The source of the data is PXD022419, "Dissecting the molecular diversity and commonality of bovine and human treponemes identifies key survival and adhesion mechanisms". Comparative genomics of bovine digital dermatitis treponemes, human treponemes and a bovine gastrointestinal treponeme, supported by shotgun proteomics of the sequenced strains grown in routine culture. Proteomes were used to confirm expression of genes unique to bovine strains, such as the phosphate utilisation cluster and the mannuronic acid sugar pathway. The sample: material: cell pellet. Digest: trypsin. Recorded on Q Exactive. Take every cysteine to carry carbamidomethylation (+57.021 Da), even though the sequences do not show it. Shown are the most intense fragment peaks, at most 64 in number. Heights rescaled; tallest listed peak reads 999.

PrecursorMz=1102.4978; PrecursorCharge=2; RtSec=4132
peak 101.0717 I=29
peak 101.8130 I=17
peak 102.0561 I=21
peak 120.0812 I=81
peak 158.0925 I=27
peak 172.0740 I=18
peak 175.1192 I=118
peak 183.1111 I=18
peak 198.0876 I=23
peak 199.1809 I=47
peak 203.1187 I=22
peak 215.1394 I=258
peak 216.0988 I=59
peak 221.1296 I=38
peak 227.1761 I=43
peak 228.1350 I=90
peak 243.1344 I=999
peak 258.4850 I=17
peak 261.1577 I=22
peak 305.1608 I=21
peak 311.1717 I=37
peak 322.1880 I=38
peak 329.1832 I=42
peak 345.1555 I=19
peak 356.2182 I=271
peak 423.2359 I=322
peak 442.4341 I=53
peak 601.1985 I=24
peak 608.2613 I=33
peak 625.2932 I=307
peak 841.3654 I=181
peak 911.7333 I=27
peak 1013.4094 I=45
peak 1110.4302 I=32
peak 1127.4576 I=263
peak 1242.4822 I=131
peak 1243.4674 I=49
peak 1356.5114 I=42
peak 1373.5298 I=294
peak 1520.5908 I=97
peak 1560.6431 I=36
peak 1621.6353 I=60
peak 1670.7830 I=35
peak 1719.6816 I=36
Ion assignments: 175.1192 -> y1+ | 322.1880 -> y2+ | 423.2359 -> y3+ | 625.2932 -> y5+ | 841.3654 -> y7+ | 1013.4094 -> y9+ | 1127.4576 -> y10+ | 1242.4822 -> y11+ | 1373.5298 -> y12+ | 1520.5908 -> y13+ | 1621.6353 -> y14+ | 243.1344 -> b2+ | 356.2182 -> b3+ | 158.0925 -> y1-NH3+ | 305.1608 -> y2-NH3+ | 608.2613 -> y5-NH3+ | 1110.4302 -> y10-NH3+ | 1356.5114 -> y12-NH3+ | 215.1394 -> a2+ | 198.0876 -> NT-H2O internal | 199.1809 -> IL-CO internal | 216.0988 -> NT internal | 227.1761 -> IL internal | 228.1350 -> LN internal | 311.1717 -> LNT-H2O internal | 329.1832 -> LNT internal | 102.0561 -> immonium E | 120.0812 -> immonium F
Best hit: IEILNTFMDNGDTDSDTFR [very high]
PTMs: none
Chemical formula: C93H142N24O36S
Precursor mass error: +3.2 ppm
Explained intensity: 90%
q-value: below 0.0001
Source protein: Transcription elongation factor GreA (greA, A0A0B7GV08)
Residues: 467-485
Observed mass: 2202.981 Da
Order not fixed by the main ion series: I1-E2, L4-N5, G11-D12, T13-D14, S15-D16